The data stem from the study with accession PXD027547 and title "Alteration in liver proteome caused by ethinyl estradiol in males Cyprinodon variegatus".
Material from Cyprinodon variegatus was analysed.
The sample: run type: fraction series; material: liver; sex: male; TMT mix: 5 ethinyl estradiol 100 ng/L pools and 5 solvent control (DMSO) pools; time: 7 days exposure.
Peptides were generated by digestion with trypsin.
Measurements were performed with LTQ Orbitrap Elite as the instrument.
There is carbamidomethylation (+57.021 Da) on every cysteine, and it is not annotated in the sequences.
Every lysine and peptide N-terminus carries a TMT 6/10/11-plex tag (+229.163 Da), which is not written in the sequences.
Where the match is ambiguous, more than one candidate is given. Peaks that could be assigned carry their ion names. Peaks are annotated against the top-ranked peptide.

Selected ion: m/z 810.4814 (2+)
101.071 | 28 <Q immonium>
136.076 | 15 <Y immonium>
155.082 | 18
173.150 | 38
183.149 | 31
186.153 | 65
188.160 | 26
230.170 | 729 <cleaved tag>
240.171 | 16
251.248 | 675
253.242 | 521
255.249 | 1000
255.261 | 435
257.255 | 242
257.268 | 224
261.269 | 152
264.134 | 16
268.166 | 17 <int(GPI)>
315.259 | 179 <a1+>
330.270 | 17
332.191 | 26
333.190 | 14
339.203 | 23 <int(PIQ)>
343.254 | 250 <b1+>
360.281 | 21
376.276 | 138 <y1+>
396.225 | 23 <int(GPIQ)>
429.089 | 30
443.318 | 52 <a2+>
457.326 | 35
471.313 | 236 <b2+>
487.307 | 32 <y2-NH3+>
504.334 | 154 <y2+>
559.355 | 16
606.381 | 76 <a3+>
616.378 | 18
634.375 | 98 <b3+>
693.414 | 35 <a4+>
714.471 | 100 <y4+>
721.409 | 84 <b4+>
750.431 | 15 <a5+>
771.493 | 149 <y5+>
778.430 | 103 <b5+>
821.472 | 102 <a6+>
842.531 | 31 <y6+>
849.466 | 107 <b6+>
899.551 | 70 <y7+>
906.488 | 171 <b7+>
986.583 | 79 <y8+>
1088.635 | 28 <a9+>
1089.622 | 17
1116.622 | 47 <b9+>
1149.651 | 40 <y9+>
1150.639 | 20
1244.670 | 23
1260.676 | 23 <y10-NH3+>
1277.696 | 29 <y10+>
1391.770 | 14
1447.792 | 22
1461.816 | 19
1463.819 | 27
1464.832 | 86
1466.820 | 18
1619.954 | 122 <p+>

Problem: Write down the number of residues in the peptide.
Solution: Peptide length = 11 residues.

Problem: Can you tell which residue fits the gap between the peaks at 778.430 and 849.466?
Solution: The gap is 71.036, which matches alanine (A), residue mass 71.037.

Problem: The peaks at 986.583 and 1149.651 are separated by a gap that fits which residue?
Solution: With a residue mass of 163.063, tyrosine (Y) matches the gap of 163.068.

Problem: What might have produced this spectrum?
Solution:
1. LQYSGAGPIQK (prob. 99%)

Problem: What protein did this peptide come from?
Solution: Zgc:152830 (A0A3Q2CDE8), residues 247 to 257 (other genes whose proteins hold it: 1).

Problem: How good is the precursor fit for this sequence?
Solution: Theoretical m/z = 810.4797, thus error = +2.1 ppm.

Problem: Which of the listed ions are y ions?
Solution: y1, y2, y4, y5, y6, y7, y8, y9 and y10.